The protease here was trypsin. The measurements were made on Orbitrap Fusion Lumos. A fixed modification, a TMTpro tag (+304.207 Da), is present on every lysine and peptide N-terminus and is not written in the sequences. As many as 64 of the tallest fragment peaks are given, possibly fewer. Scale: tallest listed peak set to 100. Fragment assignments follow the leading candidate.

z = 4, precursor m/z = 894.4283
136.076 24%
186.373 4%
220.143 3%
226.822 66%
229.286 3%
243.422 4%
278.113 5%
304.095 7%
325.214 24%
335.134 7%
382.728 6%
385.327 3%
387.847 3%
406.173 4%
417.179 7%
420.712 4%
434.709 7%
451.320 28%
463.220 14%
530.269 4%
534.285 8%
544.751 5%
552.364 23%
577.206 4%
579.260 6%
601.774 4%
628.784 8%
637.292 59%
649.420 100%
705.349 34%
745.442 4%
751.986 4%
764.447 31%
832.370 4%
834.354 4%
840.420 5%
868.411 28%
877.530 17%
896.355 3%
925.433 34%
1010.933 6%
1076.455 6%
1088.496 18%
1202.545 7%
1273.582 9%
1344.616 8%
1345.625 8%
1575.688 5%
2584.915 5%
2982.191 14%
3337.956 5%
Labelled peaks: 451.320: y1, 552.364: y2, 649.420: y3, 325.214: y3++, 764.447: y4, 382.728: y4++, 877.530: y5, 534.285: b3, 705.349: b5, 868.411: b6, 925.433: b7, 1088.496: b8, 1202.545: b9, 1273.582: b10, 1344.616: b11, 1345.625: y22-NH3++, 840.420: a6, 278.113: NY internal, 304.095: DMG internal, 335.134: GNY internal, 406.173: GYNA internal, 417.179: IDMG internal, 136.076: immonium Y
Best hit: GGDGNYGYNAATEEYGNMIDMGILDPTK
Certainty: high, 90%
Elemental formula: C142[13C]14H238N34[15N]4O53S2 | Error: -1.3 ppm | Intensity explained: 63% | Backbone bonds with an ion: 13 of 27 | Precursor neutral mass: 3573.684 Da | Order not fixed by the main ion series: G1-D3, G4-N5, T12-I23